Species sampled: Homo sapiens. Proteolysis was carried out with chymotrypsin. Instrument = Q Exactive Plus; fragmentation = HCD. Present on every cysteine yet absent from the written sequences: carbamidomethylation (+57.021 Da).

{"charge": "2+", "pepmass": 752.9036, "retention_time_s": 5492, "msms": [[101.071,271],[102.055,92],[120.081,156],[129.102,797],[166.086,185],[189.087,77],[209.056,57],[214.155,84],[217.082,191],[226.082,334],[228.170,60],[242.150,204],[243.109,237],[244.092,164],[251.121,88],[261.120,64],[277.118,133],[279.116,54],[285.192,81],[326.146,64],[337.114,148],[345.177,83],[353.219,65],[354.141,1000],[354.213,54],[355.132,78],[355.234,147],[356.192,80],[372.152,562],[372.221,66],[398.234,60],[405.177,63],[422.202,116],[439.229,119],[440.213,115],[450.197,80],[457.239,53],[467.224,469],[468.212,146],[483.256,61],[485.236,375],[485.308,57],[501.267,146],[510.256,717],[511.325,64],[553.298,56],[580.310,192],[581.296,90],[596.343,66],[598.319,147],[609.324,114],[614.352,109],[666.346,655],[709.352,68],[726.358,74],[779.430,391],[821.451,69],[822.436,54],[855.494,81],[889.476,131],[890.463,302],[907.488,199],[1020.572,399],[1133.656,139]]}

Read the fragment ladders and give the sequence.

The precursor's neutral mass is 1503.793 Da, given m/z 752.9036 and charge 2+.

From the C-terminus, the y series, with water plus one proton (19.018) as its origin:
y1 166.086: +147.068 = F
y(n) 510.256: +344.170 = a stretch that the mass alone does not identify
y(n) 609.324: +99.068 = V
y(n) 666.346: +57.022 = G
y(n) 779.430: +113.084 = L/I
y(n) 907.488: +128.058 = Q
y(n) 1020.572: +113.084 = L/I
y(n) 1133.656: +113.084 = L/I
Delta (MH+ - last y): 371.14 = a stretch that the mass alone does not identify

b ladder, starting at 1.007 for a proton, read from the N-terminus:
b2 244.092: +243.085 = perhaps D + Q, or E + N, or G + W (order unknown)
b3 372.152: +128.060 = Q
b4 485.236: +113.084 = L/I
b5 598.319: +113.083 = L/I

Combined: [gap 243.085]QLLQLGV[gap 344.170]F. These steps give only the mass of each gap. Mass does not tell L from I, so L stands for either.

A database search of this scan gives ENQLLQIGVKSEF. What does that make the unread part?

- EN: calculated 243.086, observed 243.085
- KSE: calculated 344.170, observed 344.170
Total: 1503.793 Da calculated, 1503.793 Da from the precursor.

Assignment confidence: almost certain, 99%
Assignments:
- y1+ +F, 166.086
- y4+ +KSE, 510.256
- y5+ +V, 609.324
- y6+ +G, 666.346
- y7+ +I, 779.430
- y8+ +Q, 907.488
- y9+ +L, 1020.572
- y10+ +L, 1133.656
- b2+ +EN, 244.092
- b3+ +Q, 372.152
- b4+ +L, 485.236
- b5+ +L, 598.319
- y2-H2O+, 277.118
- y8-H2O+, 889.476
- y8-NH3+, 890.463
- b2-H2O+, 226.082
- b3-H2O+, 354.141
- b4-H2O+, 467.224
- b4-NH3+, 468.212
- b5-H2O+, 580.310
- b5-NH3+, 581.296
- b6-NH3+, 709.352
- b7-H2O+, 821.451
- b7-NH3+, 822.436
- a1+, 102.055
- a4+, 457.239
- int. SE-CO, 189.087
- int. QL-CO, 214.155
- int. SE, 217.082
- int. VK, 228.170
- int. QL, 242.150
- int. NQ, 243.109
- int. GVK, 285.192
- int. KSE, 345.177
- int. QLL, 355.234
- int. NQL, 356.192
- int. GVKS, 372.221
- immonium Q, 101.071
- immonium F, 120.081